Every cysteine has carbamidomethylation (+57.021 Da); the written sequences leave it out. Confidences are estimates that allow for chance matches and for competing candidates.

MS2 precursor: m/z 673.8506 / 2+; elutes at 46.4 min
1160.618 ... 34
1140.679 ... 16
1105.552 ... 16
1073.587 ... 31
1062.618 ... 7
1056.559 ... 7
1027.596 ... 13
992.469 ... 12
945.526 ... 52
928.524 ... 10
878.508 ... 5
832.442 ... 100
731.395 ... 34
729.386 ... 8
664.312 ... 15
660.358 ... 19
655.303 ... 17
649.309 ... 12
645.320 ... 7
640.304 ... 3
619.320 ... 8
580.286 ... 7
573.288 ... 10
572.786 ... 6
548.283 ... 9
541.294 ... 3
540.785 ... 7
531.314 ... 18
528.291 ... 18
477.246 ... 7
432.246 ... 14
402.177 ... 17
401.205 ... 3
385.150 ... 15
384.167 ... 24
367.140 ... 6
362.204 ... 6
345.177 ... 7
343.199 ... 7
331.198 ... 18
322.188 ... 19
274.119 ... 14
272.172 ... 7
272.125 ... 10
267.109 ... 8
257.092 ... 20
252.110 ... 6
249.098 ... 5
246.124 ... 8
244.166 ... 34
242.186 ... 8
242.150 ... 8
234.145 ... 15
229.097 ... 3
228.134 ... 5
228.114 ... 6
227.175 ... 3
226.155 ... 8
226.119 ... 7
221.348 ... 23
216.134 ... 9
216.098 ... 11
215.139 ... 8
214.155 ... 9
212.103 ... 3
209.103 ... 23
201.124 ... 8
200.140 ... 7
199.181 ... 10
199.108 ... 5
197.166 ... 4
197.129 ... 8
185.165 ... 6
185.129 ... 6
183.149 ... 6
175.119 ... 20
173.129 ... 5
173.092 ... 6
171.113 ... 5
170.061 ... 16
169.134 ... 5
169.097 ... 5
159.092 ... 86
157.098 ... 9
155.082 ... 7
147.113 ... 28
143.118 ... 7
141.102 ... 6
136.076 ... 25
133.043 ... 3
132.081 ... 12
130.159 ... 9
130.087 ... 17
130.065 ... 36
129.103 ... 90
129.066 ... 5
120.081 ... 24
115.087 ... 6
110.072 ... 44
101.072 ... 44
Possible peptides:
- WSQITAEVTSPK [firm, 99%]
Modified residues: none
Elemental formula: C60H95N15O20
Calculated mass: 1345.6878 Da
Error: -0.8 ppm
Share of listed intensity explained: 50%
Bonds covered: 11 of 11
Organism: Homo sapiens
Peak annotations: 101.072 (imm Q), 129.103 (y1-H2O), 130.087 (y1-NH3), 147.113 (y1), 159.092 (imm W), 226.155 (y2-H2O), 244.166 (y2), 246.124 (a2), 274.119 (b2), 331.198 (y3), 343.199 (QIT internal), 384.167 (b3-H2O), 385.150 (b3-NH3), 401.205 (TAEV internal), 402.177 (b3), 432.246 (y4), 528.291 (y10-H2O++), 531.314 (y5), 660.358 (y6), 731.395 (y7), 832.442 (y8), 945.526 (y9), 1056.559 (y10-NH3), 1073.587 (y10), 1160.618 (y11)

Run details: Source species: Homo sapiens. Recorded for this sample: material: kidney tissue; method: LC-MS/MS, Q Exactive HF. The method of fragmentation was HCD.